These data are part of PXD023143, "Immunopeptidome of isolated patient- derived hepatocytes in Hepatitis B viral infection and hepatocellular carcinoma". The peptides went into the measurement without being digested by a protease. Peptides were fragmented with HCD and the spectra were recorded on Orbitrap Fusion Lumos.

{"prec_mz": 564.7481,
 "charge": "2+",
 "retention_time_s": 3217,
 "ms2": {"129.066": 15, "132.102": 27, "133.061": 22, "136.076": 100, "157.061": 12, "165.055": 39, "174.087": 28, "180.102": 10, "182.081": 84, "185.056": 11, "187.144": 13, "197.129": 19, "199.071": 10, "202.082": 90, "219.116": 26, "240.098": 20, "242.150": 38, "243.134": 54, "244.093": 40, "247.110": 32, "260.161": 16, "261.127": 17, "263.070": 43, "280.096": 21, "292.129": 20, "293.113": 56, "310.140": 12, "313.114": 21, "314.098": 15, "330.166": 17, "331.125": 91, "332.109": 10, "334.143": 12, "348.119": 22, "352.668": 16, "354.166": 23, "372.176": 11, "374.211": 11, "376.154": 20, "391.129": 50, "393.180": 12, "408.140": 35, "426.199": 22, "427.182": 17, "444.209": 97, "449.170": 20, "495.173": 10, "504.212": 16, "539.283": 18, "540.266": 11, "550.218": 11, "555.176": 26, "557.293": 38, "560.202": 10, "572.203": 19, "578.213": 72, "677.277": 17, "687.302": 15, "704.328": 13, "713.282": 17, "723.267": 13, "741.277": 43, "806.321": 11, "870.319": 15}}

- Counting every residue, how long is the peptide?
  9 residues in total.

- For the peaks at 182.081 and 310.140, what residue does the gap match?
  A residue mass of 128.059, that of glutamine (Q), matches the observed gap of 128.059.

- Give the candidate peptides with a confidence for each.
  NSELIM(ox)DQY (very high, 99%)

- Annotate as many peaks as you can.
  136.076 (imm. Y) | 444.209 (b(4)+) | 331.125 (b(3)+) | 202.082 (b(2)+) | 182.081 (y(1)+) | 293.113 (y(2)-NH3+) | 243.134 (internal-EL) | 391.129 (internal-M(ox)DQ) | 263.070 (internal-M(ox)D) | 244.093 (internal-DQ) | 557.293 (b(5)+) | 408.140 (y(3)-NH3+) | 174.087 (a(2)+) | 555.176 (y(4)-NH3+) | 426.199 (b(4)-H2O+) | 313.114 (b(3)-H2O+) | 376.154 (internal-IM(ox)D) | 292.129 (y(2)-H2O+) | 572.203 (y(4)+) | 539.283 (b(5)-H2O+) | 330.166 (internal-SEL) | 261.127 (internal-IM(ox)) | 427.182 (b(4)-NH3+) | 504.212 (internal-IM(ox)DQ) | 687.302 (b(6)-NH3+) | 314.098 (b(3)-NH3+) | 704.328 (b(6)+) | 310.140 (y(2)+) | 374.211 (internal-LIM(ox)) | 540.266 (b(5)-NH3+) | 185.056 (b(2)-NH3+)